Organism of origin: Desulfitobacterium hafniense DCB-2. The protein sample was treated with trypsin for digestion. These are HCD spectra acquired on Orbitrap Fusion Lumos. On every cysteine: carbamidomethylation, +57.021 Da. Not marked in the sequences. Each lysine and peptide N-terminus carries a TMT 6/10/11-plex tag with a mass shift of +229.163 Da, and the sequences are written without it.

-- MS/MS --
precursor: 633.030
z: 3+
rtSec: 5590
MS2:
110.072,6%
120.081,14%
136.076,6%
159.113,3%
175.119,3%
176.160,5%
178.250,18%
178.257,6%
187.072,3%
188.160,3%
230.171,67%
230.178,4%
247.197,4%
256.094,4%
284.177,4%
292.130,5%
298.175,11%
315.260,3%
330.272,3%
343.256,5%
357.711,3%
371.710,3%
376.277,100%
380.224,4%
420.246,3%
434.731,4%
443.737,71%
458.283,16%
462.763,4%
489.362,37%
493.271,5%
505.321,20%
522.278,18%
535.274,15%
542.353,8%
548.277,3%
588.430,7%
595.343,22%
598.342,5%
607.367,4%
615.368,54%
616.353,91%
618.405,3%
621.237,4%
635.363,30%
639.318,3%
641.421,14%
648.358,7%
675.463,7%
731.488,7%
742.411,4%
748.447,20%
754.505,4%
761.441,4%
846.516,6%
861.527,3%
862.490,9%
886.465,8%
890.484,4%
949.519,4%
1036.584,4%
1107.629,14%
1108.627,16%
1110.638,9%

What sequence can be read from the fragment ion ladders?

Given a precursor m/z of 633.030 and a charge of 3+, the neutral mass equals 1896.068 Da.

y-ion ladder, read starting at the C-terminus, from H2O plus a proton (19.018):
y1 376.277: +357.259 = K(+229.16)
y2 489.362: +113.085 = L/I
y3 588.430: +99.068 = V
y4 675.463: +87.033 = S
y? 861.527: +186.064 = possibly W, or A + D, or E + G (order not shown)
Step from the last y ion to MH+: 1035.55 = unidentified residues

With a proton (1.007) as the starting point, the b ladder from the N-terminus reads:
b2 522.278: +521.271 = possibly E + Y, after taking off the terminal +229.16 (order not shown)
b3 635.363: +113.085 = L/I
b4 748.447: +113.084 = L/I
b5 862.490: +114.043 = N
b6 949.519: +87.029 = S

b 949.519 plus y 861.527 differs from the neutral mass plus two protons by 87.04 = S

These singly charged ions give only part of the sequence: <gap 521.271>LLNSS<gap 186.064>SVLK. I and L are not distinguished.

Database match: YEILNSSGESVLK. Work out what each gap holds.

[TMT6plex]-YE weighs 521.269, for the gap of 521.271.
GE weighs 186.064, for the gap of 186.064.
Peptide mass: 1896.061 Da (calculated).

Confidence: 99%
Assigned peaks: 136.076 imm Y; 230.171 whole tag; 376.277 y1; 489.362 y2; 522.278 b2; 588.430 y3; 607.367 a3; 635.363 b3; 675.463 y4; 748.447 b4; 861.527 y6; 862.490 b5; 949.519 b6